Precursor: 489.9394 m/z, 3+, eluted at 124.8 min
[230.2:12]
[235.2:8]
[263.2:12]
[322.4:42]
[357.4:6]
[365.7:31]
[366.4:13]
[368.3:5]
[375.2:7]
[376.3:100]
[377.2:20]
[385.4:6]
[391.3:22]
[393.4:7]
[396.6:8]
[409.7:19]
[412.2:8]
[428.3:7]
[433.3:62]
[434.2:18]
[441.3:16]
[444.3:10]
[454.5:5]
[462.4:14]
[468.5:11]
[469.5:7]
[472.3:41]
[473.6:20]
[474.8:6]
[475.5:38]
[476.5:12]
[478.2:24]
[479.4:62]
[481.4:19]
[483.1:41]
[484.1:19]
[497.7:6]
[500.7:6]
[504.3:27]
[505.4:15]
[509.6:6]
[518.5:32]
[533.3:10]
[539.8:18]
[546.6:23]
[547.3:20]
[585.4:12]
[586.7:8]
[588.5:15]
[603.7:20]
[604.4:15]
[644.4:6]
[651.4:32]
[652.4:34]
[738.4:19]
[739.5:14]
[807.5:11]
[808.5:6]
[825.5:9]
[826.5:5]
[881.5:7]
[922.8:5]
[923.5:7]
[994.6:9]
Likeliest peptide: DFQLFSSPLGK[TMT6plex] (confident)
Formula: C66[13C]4H107N14[15N]O19
Monoisotopic mass: 1466.7972 Da
Cleavages seen: 9 of 10
Protein: Serotransferrin (Tf, Q921I1)
Location: 300-310
Taxon: Mus musculus
Residues whose order the peaks leave open: D1-F2
Fragment ions:
[230.2:12] <?>
[235.2:8] <a(2)>
[263.2:12] <b(2)>
[322.4:42] <y(4)²⁺>
[357.4:6] <?>
[365.7:31] <y(5)²⁺>
[366.4:13] <?>
[368.3:5] <?>
[375.2:7] <?>
[376.3:100] <y(1)>
[377.2:20] <y(1)+i>
[385.4:6] <?>
[391.3:22] <b(3)>
[393.4:7] <?>
[396.6:8] <?>
[409.7:19] <y(6)²⁺>
[412.2:8] <?>
[428.3:7] <?>
[433.3:62] <y(2)>
[434.2:18] <y(2)+i>
[441.3:16] <?>
[444.3:10] <?>
[454.5:5] <?>
[462.4:14] <?>
[468.5:11] <?>
[469.5:7] <?>
[472.3:41] <?>
[473.6:20] <?>
[474.8:6] <?>
[475.5:38] <?>
[476.5:12] <?>
[478.2:24] <?>
[479.4:62] <?>
[481.4:19] <?>
[483.1:41] <y(7)²⁺>
[484.1:19] <?>
[497.7:6] <?>
[500.7:6] <?>
[504.3:27] <b(4)>
[505.4:15] <?>
[509.6:6] <?>
[518.5:32] <b(9)²⁺>
[533.3:10] <?>
[539.8:18] <y(8)²⁺>
[546.6:23] <y(3)>
[547.3:20] <?>
[585.4:12] <?>
[586.7:8] <?>
[588.5:15] <?>
[603.7:20] <y(9)²⁺>
[604.4:15] <?>
[644.4:6] <?>
[651.4:32] <b(5)>
[652.4:34] <?>
[738.4:19] <b(6)>
[739.5:14] <?>
[807.5:11] <?>
[808.5:6] <?>
[825.5:9] <b(7)>
[826.5:5] <b(7)+i>
[881.5:7] <?>
[922.8:5] <?>
[923.5:7] <?>
[994.6:9] <?>

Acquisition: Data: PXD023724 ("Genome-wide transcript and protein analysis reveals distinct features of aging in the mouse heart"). This sample is of Mus musculus origin. Sample details: strain: Diversity Outbred; material: heart; mixed in run: 10 mice of ages 6, 12 and 18 months, both sexes. Cleaved with trypsin. Instrument: Orbitrap Fusion; fragmentation: CID. Fragment m/z values are accurate only to about 0.5.